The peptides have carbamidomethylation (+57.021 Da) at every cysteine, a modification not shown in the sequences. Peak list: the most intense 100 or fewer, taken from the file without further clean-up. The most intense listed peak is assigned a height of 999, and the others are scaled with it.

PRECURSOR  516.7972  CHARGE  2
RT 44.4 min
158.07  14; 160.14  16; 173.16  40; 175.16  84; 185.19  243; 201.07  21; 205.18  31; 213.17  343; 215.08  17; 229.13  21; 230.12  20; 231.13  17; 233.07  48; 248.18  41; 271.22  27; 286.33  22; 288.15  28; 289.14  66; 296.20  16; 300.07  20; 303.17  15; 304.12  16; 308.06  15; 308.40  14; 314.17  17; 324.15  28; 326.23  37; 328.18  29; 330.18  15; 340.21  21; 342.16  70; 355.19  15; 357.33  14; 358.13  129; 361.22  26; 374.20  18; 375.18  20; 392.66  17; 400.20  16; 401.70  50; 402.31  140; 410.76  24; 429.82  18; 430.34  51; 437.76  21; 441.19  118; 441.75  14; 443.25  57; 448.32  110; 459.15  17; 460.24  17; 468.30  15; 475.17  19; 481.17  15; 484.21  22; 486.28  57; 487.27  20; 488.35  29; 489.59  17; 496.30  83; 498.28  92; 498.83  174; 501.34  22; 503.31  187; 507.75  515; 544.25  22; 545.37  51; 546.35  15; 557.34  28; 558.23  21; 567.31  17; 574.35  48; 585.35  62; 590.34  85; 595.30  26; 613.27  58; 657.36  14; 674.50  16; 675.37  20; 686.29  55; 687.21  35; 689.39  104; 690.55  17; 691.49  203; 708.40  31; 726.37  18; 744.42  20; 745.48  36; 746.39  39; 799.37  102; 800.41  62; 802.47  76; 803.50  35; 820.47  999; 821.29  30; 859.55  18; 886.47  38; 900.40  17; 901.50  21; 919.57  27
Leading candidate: LVETAASLTK, 99%
Modifications: none
Elemental formula: C45H81N11O16
Matched intensity: 54%
Backbone bonds with an ion: 8 of 9
From protein: Pre-mRNA-processing factor 19 (AB1Y20_015651, A0AB34K155)
Observed mass: 1031.580 Da
Identified fragments: a2+ at 185.19 | b2+ at 213.17 | y2+ at 248.18 | b3-H2O+ at 324.15 | b3+ at 342.16 | y3+ at 361.22 | y8++ at 410.76 | y4-H2O+ at 430.34 | b4+ at 443.25 | y4+ at 448.32 | a5+ at 486.28 | b5-H2O+ at 496.30 | y5-H2O+ at 501.34 | parent-H2O++ at 507.75 | a6+ at 557.34 | b6+ at 585.35 | y6+ at 590.34 | y7+ at 691.49 | y8-H2O+ at 802.47 | y8+ at 820.47 | y8+ 13C at 821.29 | b9+ at 886.47 | y9-H2O+ at 901.50 | y9+ at 919.57

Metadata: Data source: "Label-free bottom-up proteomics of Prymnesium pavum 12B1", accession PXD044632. Sample species: Prymnesium parvum. The sample: strain: 12B1; material: lyophilized cell pellet; extract: tryptic peptides (urea/SDS lysate). Digest: trypsin. MS/MS on Orbitrap Fusion, fragmentation by CID. Low-resolution MS/MS; allow 0.5 m/z on fragment masses.